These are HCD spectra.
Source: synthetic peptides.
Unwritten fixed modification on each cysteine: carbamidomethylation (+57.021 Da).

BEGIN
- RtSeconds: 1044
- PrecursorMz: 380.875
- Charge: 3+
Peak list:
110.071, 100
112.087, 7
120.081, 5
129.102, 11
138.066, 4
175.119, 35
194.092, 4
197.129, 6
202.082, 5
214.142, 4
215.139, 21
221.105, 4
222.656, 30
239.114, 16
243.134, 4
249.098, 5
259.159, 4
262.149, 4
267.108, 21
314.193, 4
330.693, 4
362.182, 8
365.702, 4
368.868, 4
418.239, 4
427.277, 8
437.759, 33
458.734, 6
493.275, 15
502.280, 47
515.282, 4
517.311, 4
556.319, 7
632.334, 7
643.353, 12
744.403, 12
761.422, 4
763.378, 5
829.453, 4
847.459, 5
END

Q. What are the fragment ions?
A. 110.07 (imm. H), 112.09 (imm. R-NH3), 175.12 (y1), 197.13 (internal LT-H2O), 214.14 (y3-NH3²⁺), 215.14 (internal LT), 222.66 (y3²⁺), 239.11 (a2), 243.13 (internal EL), 249.10 (b2-H2O), 267.11 (b2), 314.19 (y2-NH3), 330.69 (y5²⁺), 362.18 (b3-H2O), 427.28 (y3-NH3), 437.76 (y7²⁺), 493.28 (y8-H2O²⁺), 502.28 (y8²⁺), 556.32 (y4-NH3), 643.35 (y5-NH3), 744.40 (y6-NH3), 761.42 (y6)

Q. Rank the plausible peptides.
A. {"HELTSELRR": 0.99}

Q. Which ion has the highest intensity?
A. Peak m/z 110.071 -> imm. H: the immonium ion of histidine.

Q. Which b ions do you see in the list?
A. b2.

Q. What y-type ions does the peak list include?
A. y1, y3, y5, y6, y7 and y8.